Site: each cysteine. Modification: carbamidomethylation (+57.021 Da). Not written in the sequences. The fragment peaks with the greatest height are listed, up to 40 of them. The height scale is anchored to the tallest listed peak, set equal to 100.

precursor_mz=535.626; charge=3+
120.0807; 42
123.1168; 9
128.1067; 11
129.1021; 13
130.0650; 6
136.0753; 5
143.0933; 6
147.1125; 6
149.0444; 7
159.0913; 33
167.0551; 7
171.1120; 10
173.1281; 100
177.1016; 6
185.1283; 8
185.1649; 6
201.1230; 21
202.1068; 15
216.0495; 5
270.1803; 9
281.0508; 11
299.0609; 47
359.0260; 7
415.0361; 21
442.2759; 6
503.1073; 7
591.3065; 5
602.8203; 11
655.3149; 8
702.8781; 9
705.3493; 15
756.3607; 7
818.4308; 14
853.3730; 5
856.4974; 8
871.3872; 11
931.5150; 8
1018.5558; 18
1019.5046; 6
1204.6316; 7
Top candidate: TVSLWSLINSNKDK
Confidence: 0.99
Mods: none | Elemental formula: C71H117N19O23 | Calculated mass: 1603.8570 Da | Explained intensity: 47% | Bonds covered: 8 of 13 | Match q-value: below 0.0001 | Source protein: Myotubularin (Mtm1, Q9Z2C5) | Position in protein: 495-508 | Organism: Mus musculus | Precursor neutral mass: 1603.856 Da
Peak annotations: 173.1281 is a(2); 159.0913 is Imm-W; 201.1230 is b(2); 1018.5558 is y(9); 705.3493 is y(6); 818.4308 is y(7); 129.1021 is y(1)-H2O; 602.8203 is y(10)++; 702.8781 is y(12)++; 931.5150 is y(8); 1204.6316 is y(10); 147.1125 is y(1); 591.3065 is y(5)

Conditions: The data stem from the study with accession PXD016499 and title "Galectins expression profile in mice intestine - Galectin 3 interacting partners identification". Sample species: Mus musculus. Experimental condition: strain: C57BL/6; material: jejunum enterocytes. Proteins were proteolysed with trypsin. Fragmentation = HCD.